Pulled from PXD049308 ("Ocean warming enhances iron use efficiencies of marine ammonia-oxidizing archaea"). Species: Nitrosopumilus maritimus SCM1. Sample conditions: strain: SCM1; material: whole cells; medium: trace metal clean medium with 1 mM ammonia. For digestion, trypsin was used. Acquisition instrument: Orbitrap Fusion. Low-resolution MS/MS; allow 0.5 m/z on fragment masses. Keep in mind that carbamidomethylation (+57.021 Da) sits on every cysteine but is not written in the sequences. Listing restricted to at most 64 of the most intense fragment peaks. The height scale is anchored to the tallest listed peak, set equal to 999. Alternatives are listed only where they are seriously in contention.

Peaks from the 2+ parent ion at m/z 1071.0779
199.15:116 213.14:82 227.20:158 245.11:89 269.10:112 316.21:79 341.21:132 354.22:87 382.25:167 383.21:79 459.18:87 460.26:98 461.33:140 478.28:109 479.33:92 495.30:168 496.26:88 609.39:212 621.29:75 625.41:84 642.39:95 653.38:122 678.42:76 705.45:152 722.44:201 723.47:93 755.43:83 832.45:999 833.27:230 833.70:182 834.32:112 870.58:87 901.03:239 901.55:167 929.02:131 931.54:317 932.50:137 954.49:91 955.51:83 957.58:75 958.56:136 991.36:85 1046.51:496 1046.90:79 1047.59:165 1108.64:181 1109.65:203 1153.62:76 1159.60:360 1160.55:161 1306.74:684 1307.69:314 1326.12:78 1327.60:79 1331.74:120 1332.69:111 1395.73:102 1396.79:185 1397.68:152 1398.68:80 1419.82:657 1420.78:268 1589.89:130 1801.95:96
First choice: ILNPNGIIFIDVPNCSNLK
Probability: 99%
PTMs: only the fixed ones
Chemical formula: C96H157N25O28S
Mass error: +2.9 ppm
Bond coverage: 12 of 18
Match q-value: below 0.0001
From protein: Methyltransferase type 12 (Nmar_0106, A9A145)
Position in protein: 208-226
Observed mass: 2140.141 Da
Order taken from the database: P4-N5, P13-N14, S16-K19
Matched peaks:
199.15 → a2
227.20 → b2
341.21 → b3
461.33 → y4
609.39 → b6
621.29 → y5
705.45 → b7-NH3
722.44 → b7
723.47 → b7 M+1
832.45 → y7
833.27 → y7 M+1
901.03 → y16²⁺
931.54 → y8
932.50 → y8 M+1
1046.51 → y9
1159.60 → y10
1160.55 → y10 M+1
1306.74 → y11
1307.69 → y11 M+1
1419.82 → y12
1420.78 → y12 M+1
1589.89 → y14